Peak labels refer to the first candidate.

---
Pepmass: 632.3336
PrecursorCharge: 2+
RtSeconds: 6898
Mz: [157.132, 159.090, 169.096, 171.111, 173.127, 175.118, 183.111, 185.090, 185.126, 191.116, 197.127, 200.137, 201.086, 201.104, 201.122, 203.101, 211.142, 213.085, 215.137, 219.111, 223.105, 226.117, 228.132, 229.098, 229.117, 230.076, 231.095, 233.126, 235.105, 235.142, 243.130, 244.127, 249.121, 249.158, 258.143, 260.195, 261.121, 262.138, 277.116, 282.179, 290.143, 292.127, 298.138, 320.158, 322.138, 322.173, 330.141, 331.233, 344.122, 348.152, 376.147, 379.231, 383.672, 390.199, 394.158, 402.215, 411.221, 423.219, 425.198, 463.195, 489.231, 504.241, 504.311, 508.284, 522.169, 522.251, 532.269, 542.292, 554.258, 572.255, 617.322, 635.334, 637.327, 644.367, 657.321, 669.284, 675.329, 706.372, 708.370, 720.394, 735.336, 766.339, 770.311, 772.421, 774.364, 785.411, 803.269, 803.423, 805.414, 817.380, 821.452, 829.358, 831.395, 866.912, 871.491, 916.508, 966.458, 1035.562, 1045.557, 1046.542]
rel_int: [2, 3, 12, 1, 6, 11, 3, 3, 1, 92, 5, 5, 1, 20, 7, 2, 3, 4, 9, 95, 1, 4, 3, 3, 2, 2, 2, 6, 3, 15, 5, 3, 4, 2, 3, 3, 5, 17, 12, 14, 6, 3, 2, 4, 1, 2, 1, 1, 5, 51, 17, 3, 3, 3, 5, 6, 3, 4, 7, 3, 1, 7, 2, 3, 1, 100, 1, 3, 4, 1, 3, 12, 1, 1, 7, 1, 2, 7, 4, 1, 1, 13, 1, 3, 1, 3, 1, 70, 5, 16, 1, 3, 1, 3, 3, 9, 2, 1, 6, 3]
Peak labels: 522.251 [y4] | 219.111 [b2] | 191.116 [a2] | 803.423 [y7] | 348.152 [b3] | 201.104 [b2-H2O] | 262.138 [y2] | 376.147 [internal PYD] | 282.179 [internal LPA] | 277.116 [internal FE] | 635.334 [y5] | 169.096 [internal PA] | 916.508 [y8] | 215.137 [internal EL-CO] | 504.241 [y4-H2O] | 657.321 [internal PALPYD] | 425.198 [y3] | 706.372 [y6] | 402.215 [y7 2+] | 233.126 [internal PY-CO] | 1045.557 [y9] | 243.130 [internal EL] | 261.121 [internal PY] | 320.158 [a3] | 249.121 [internal FE-CO] | 379.231 [internal PALP] | 390.199 [internal FEL] | 617.322 [y5-H2O] | 542.292 [internal PALPY] | 411.221 [internal ELPA] | 211.142 [internal LP] | 785.411 [y7-H2O] | 244.127 [y2-H2O] | 157.132 [internal AL-CO] | 489.231 [internal LPYD] | 185.126 [internal AL] | 821.452 [b8-H2O] | 330.141 [b3-H2O]
Hits: {"AFELPALPYDK": "high, 99%"}
Modifications: none
Molecular formula: C61H90N12O17
Calculated mass: 1262.6547 Da
Precursor error: -1.6 ppm
Matched intensity: 75%
Bond coverage: 8 of 10
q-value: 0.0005
Observed mass: 1262.653 Da
Residues whose order the peaks leave open: A1-F2, D10-K11

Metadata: Digestion was done with trypsin. Which instrument and fragmentation? Q Exactive and HCD.